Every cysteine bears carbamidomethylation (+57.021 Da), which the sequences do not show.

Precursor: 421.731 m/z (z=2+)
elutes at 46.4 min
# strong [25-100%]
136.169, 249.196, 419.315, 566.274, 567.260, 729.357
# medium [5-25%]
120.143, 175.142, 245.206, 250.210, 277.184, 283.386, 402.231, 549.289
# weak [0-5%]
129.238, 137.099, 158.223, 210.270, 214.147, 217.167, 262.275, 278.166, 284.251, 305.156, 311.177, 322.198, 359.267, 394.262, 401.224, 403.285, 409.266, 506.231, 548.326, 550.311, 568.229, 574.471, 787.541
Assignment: LYFPFR
Probability: 0.60
Measured neutral mass: 841.447 Da
Assignments: y2-NH3+ 305.156, y4-NH3+ 549.289

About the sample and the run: The fragmentation method was HCD. Source: synthetic peptides.